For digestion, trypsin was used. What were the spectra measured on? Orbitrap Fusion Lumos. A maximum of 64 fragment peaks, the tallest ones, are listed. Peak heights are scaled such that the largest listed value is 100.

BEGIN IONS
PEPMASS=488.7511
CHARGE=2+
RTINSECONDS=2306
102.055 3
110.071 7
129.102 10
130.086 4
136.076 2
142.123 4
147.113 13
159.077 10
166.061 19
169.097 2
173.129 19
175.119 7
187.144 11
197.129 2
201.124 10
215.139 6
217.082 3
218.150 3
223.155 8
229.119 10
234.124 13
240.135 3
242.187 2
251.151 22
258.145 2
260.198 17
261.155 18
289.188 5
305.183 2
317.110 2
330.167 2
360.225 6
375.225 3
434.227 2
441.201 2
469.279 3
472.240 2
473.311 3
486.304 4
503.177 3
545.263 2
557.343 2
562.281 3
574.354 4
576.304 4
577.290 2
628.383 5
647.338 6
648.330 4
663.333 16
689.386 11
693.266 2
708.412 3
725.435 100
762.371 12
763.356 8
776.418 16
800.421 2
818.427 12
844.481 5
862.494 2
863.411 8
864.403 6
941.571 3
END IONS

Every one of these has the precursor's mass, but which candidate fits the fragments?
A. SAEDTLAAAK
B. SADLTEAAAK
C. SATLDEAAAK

Answer: A

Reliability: very high
Fragment assignments:
- 147.113: y(1) +K
- 218.150: y(2) +A
- 289.188: y(3) +A
- 360.225: y(4) +A
- 473.311: y(5) +L
- 574.354: y(6) +T
- 689.386: y(7) +D
- 818.427: y(8) +E
- 159.077: b(2) +SA
- 129.102: y(1)-18
- 130.086: y(1)-17
- 201.124: y(2)-17
- 800.421: y(8)-18
- 102.055: imm(E)